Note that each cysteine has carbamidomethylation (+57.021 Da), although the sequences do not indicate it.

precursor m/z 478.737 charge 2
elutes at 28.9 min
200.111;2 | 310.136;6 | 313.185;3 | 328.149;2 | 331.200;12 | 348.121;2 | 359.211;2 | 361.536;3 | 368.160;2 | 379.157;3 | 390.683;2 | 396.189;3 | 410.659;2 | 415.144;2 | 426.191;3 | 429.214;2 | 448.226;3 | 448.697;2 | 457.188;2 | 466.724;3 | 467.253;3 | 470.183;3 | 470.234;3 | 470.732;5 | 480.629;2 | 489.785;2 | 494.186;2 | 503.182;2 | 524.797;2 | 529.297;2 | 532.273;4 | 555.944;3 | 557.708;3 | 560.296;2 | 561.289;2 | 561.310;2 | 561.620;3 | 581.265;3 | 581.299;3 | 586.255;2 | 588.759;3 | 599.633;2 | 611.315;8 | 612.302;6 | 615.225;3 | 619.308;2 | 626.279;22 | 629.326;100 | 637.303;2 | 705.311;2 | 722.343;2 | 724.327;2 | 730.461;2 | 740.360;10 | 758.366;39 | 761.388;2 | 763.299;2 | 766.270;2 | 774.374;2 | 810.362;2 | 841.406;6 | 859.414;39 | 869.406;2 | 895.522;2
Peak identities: 331.200 is y(3), 532.273 is y(5), 629.326 is y(6), 758.366 is y(7), 859.414 is y(8), 328.149 is b(3), 626.279 is b(6), 810.362 is b(8), 313.185 is y(3)-H2O, 611.315 is y(6)-H2O, 612.302 is y(6)-NH3, 740.360 is y(7)-H2O, 841.406 is y(8)-H2O, 310.136 is b(3)-H2O, 396.189 is int(PSNP)
Top candidate: PTEPSNPSK
ID confidence: 99%
Alternatives: n/a
Mods: none | Chemical formula: C40H65N11O16 | Monoisotopic mass: 955.4611 Da | Explained intensity: 69% | Precursor neutral mass: 955.459 Da | Termini: one end was not made by the enzyme | Order not shown by the fragments: S5-N6, P7-S8

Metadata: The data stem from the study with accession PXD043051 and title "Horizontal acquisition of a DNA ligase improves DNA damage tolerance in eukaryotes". The sample comes from Adineta vaga. Digest: trypsin. The instrument used was timsTOF Pro.